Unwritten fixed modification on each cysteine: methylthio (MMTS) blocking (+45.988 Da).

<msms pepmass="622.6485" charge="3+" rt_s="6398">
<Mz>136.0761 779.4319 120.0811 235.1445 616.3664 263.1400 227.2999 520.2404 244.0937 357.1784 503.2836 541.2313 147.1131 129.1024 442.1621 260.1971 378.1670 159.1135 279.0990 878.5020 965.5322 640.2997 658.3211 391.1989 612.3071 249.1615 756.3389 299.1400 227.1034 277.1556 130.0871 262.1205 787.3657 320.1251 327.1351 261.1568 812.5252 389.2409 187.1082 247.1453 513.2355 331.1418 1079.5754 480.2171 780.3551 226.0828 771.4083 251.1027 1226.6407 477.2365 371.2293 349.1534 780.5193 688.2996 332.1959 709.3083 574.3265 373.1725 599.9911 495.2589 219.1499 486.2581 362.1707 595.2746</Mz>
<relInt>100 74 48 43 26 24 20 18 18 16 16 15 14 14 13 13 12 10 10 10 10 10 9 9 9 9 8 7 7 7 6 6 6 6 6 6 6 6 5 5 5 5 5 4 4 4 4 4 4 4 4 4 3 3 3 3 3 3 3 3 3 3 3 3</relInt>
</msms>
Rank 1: VYYDVFNSVYLNEIK
Confidence: confident
Competing matches: none
Modifications: none
Molecular formula: C89H128N18O26
Explained intensity: 86%
Bond coverage: 12 of 14
Observed mass: 1864.924 Da
Order not fixed by the main ion series: V1-Y2, Y3-D4
Fragment matches:
* 147.1131 = y1
* 260.1971 = y2
* 389.2409 = y3
* 503.2836 = y4
* 616.3664 = y5
* 779.4319 = y6
* 878.5020 = y7
* 965.5322 = y8
* 1079.5754 = y9
* 1226.6407 = y10
* 263.1400 = b2
* 541.2313 = b4
* 640.2997 = b5
* 787.3657 = b6
* 129.1024 = y1-H2O
* 130.0871 = y1-NH3
* 371.2293 = y3-H2O
* 486.2581 = y4-NH3
* 235.1445 = a2
* 513.2355 = a4
* 612.3071 = a5
* 159.1135 = internal-SV-CO
* 187.1082 = internal-SV
* 219.1499 = internal-VF-CO
* 226.0828 = internal-NE-H2O
* 244.0937 = internal-NE
* 247.1453 = internal-VF
* 249.1615 = internal-YL-CO
* 251.1027 = internal-YD-CO
* 262.1205 = internal-FN
* 277.1556 = internal-YL
* 279.0990 = internal-YD
* 299.1400 = internal-YY-CO
* 327.1351 = internal-YY
* 331.1418 = internal-FNS-H2O
* 349.1534 = internal-FNS
* 357.1784 = internal-LNE
* 362.1707 = internal-DVF
* 378.1670 = internal-YDV
* 391.1989 = internal-YLN
* 442.1621 = internal-YYD
* 520.2404 = internal-YLNE
* 120.0811 = imm F
* 136.0761 = imm Y

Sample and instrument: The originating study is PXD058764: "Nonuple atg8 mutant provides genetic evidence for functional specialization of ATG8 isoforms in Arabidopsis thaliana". The biological source of the sample is Arabidopsis thaliana. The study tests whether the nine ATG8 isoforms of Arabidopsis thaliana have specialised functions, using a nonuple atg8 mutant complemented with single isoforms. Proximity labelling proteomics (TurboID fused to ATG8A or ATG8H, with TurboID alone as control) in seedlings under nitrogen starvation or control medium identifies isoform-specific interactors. Sample details: strain: Col-0; material: seedlings, 7-day-old; extract: streptavidin pull-down of biotinylated proteins, on-bead trypsin digest. Protein cleavage by trypsin. Peptides were fragmented with HCD and the spectra were recorded on Orbitrap Exploris 480.